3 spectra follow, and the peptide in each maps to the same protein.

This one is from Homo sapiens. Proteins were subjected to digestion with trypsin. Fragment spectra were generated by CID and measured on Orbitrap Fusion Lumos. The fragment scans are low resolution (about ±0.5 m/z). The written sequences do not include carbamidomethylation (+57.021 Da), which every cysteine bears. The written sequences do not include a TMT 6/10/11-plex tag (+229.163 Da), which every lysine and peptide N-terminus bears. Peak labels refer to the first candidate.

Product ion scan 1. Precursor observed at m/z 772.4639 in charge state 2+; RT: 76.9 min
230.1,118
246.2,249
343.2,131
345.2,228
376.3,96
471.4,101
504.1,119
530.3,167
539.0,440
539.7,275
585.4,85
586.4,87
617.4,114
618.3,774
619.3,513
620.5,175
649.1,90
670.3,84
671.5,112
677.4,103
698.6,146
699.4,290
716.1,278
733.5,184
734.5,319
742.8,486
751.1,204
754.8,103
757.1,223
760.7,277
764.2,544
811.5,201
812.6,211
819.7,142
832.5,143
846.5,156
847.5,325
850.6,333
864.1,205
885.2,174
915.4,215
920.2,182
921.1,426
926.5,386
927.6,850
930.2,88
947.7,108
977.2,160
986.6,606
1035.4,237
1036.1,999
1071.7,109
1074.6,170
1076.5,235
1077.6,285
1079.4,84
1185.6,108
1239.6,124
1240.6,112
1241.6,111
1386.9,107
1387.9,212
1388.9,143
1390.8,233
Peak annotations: 343.2 (b1) | 376.3 (y1) | 471.4 (b2) | 504.1 (y2) | 585.4 (b3) | 618.3 (y3) | 698.6 (b4) | 733.5 (y4) | 811.5 (b5) | 846.5 (y5) | 926.5 (b6)
Peptide candidates:
1. LQNIIDNQK	0.99

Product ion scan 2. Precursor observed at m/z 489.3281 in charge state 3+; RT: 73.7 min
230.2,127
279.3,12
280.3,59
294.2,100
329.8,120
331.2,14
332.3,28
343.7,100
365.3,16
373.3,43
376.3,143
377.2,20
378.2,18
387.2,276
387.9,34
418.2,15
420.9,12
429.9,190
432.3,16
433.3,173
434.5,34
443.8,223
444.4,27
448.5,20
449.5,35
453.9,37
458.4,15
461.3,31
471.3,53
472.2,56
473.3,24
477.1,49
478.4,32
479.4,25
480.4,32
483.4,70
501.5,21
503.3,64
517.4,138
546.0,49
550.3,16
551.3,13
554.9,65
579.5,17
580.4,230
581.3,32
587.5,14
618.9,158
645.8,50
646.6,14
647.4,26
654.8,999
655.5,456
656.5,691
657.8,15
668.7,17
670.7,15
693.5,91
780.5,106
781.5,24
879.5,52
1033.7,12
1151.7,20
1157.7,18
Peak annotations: 294.2 (b1^2+) | 343.7 (b2^2+) | 376.3 (y1) | 377.2 (y1 M+1) | 387.2 (b3^2+) | 433.3 (y2) | 443.8 (b4^2+) | 483.4 (parent-18^3+) | 517.4 (b5^2+) | 546.0 (b6^2+) | 580.4 (y3) | 581.3 (y3 M+1) | 587.5 (b1) | 693.5 (y4) | 780.5 (y5) | 781.5 (y5 M+1) | 879.5 (y6) | 1033.7 (b5)
Peptide candidates:
1. KVSLFGK	0.99

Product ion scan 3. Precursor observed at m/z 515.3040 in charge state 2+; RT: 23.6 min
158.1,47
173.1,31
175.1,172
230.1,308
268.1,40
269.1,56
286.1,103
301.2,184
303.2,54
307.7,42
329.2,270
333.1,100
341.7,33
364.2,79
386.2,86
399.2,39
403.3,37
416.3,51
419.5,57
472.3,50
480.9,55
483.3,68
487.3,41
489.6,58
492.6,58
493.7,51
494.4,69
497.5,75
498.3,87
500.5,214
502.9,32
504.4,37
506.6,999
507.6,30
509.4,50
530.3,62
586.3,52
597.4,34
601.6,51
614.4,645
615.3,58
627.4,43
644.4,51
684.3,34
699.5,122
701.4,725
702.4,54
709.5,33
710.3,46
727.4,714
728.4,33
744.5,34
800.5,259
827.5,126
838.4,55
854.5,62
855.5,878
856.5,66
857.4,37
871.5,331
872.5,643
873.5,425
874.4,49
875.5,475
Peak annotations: 158.1 (y1-17) | 175.1 (y1) | 286.1 (y2-17) | 301.2 (a1) | 303.2 (y2) | 329.2 (b1) | 386.2 (b2) | 416.3 (y3) | 472.3 (a3) | 483.3 (b3-17) | 500.5 (b3) | 506.6 (parent-18^2+) | 530.3 (y4) | 586.3 (a4) | 597.4 (b4-17) | 614.4 (b4) | 615.3 (b4 M+1) | 644.4 (y5) | 684.3 (y6-17) | 699.5 (a5) | 701.4 (y6) | 702.4 (y6 M+1) | 709.5 (b5-18) | 727.4 (b5) | 728.4 (b5 M+1) | 827.5 (a6) | 838.4 (b6-17) | 855.5 (b6) | 856.5 (b6 M+1)
Peptide candidates:
1. VGNNLQR	0.99

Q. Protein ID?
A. Kinetochore protein NDC80 homolog (NDC80, O14777).

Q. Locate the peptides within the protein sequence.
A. KVSLFGK (53-59), LQNIIDNQK (352-360), VGNNLQR (578-584).

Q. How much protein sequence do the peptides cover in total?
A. The protein has 642 residues and they cover 23 of them (4%).